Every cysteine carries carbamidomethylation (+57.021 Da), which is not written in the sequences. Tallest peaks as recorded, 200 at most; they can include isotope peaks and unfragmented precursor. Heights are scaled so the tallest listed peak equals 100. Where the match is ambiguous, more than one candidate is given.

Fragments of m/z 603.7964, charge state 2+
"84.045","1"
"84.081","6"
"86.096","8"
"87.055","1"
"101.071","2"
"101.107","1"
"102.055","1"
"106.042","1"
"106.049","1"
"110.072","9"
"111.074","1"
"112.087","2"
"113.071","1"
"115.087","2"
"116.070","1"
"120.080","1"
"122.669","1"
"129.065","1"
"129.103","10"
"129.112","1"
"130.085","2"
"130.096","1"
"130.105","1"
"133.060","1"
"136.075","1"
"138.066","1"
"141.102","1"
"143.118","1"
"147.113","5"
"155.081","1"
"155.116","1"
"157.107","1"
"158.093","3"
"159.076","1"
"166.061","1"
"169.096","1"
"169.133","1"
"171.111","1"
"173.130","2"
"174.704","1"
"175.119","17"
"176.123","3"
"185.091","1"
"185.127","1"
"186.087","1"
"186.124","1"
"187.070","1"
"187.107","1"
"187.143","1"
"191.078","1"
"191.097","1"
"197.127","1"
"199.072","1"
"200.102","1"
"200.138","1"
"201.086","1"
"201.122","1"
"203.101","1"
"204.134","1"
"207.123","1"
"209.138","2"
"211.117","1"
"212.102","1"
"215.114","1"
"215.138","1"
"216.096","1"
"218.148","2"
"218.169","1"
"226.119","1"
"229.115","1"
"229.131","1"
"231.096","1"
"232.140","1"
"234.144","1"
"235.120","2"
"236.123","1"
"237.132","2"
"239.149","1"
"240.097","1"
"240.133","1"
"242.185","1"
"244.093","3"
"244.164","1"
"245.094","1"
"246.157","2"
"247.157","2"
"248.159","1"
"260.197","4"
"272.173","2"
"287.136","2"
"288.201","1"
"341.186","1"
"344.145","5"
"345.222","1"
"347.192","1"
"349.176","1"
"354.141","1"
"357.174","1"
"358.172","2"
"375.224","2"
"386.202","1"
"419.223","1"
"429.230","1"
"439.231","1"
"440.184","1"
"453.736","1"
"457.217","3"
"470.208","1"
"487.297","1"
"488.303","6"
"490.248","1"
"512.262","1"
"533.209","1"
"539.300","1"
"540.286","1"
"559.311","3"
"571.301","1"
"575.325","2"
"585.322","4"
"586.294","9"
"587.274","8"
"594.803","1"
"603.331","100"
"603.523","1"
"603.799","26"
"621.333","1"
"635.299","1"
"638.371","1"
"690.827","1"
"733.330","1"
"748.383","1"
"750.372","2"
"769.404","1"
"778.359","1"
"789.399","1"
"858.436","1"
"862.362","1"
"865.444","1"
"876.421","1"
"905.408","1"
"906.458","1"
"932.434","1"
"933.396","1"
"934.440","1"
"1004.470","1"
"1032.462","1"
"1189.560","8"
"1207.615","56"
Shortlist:
1) RANDEFEAVR: 90%
Mods: none; Formula: C50H79N17O18; Calculated monoisotopic mass: 1205.5789 Da; Bond coverage: 6 of 9; Species: Streptomyces rimosus; Measured neutral mass: 1205.578 Da; Residues whose order the peaks leave open: R1-D4
Annotation: 84.045 [imm E-H2O] | 87.055 [imm N] | 102.055 [imm E] | 112.087 [imm R-NH3] | 120.080 [imm F] | 129.112 [a1] | 157.107 [y1-H2O] | 158.093 [y1-NH3] | 175.119 [y1] | 176.123 [y1 isotope] | 211.117 [b2-NH3] | 345.222 [y3] | 440.184 [b4-NH3] | 457.217 [b4] | 621.333 [y5] | 733.330 [b6] | 750.372 [y6] | 862.362 [b7] | 905.408 [a8] | 933.396 [b8] | 1004.470 [a9] | 1032.462 [b9]

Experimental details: This sample is of Streptomyces rimosus subsp. rimosus origin. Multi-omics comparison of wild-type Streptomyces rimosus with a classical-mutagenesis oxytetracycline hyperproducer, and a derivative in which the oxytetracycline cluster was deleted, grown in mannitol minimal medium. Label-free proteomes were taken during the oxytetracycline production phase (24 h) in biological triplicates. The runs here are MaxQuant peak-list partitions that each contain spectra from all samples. The sample: material: cells. Protease used: trypsin. The mass spectrometer was Q Exactive HF. Where isotope peaks gave a fragment's charge, it was converted to its singly charged m/z.